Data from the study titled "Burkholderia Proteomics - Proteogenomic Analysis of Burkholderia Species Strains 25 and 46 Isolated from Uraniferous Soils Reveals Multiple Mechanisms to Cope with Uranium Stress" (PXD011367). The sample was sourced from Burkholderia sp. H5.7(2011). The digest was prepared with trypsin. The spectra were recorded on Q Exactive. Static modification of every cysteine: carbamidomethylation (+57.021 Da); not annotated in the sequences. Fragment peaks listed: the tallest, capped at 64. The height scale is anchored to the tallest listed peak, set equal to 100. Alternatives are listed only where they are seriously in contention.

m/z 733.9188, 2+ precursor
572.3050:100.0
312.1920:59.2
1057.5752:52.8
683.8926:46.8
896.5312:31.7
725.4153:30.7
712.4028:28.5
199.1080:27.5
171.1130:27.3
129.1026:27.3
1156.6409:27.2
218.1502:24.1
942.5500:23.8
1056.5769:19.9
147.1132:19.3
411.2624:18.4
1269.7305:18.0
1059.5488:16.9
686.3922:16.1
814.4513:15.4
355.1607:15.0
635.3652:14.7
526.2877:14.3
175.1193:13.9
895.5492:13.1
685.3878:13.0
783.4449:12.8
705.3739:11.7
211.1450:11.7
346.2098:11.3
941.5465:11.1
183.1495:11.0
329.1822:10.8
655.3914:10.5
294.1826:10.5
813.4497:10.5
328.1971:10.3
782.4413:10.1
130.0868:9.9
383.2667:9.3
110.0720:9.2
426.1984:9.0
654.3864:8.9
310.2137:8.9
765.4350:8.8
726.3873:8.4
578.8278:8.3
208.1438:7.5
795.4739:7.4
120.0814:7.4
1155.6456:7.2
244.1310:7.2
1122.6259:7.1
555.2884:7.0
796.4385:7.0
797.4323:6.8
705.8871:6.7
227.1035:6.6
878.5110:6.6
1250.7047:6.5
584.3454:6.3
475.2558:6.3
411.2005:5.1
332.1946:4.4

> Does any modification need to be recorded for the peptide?
No, none.

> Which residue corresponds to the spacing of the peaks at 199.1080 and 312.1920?
The gap amounts to 113.0840; the matching residue is leucine or isoleucine (L/I) at residue mass 113.0841.

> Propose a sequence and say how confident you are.
1. TPLVDKQIPEQAK, 0.99

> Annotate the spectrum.
y5 (572.3050), b3 (312.1920), b2 (199.1080), a2 (171.1130), y1-H2O (129.1026), y2 (218.1502), y9 (1056.5769), y1 (147.1132), b4 (411.2624), int(PEQ) (355.1607), b5 (526.2877), y6 (685.3878), int(PL) (211.1450), y3 (346.2098), y8 (941.5465), int(PL-CO) (183.1495), y3-NH3 (329.1822), b3-H2O (294.1826), y7 (813.4497), y3-H2O (328.1971), b7 (782.4413), y1-NH3 (130.0868), a4 (383.2667), int(PEQA) (426.1984), b6 (654.3864), int(PLV) (310.2137), y10 (1155.6456), int(DK) (244.1310), int(PE) (227.1035), b8-NH3 (878.5110), y11-H2O (1250.7047), y4 (475.2558)

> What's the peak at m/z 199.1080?
For m/z 199.1080, the assignment is b2: the first 2 residues (TP), charge 1+.